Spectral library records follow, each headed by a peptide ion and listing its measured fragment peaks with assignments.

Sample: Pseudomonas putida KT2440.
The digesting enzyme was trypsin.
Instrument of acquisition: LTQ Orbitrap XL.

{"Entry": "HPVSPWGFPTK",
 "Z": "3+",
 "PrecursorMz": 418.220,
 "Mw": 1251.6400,
 "mz_array": [110.071, 120.081, 129.102, 130.065, 147.113, 159.091, 175.119, 189.123, 191.102, 199.107, 205.100, 210.024, 216.098, 235.118, 248.160, 280.169, 316.178, 327.202, 345.213, 403.208, 421.219, 467.760, 506.309, 524.296, 534.258, 549.302, 647.337, 735.387],
 "intensity_array": [34, 71, 29, 24, 17, 74, 17, 5, 4, 7, 9, 8, 8, 16, 13, 59, 25, 4, 100, 37, 65, 9, 4, 8, 14, 57, 56, 4],
 "annotation": ["immonium H", "immonium F", "y1-18", "", "y1", "immonium W", "", "", "", "int PT", "", "", "", "b2", "y2", "", "b3-18", "y3-18", "y3", "b4-18", "b4", "", "", "", "", "y5", "", "y6"]}
Match confidence: 99%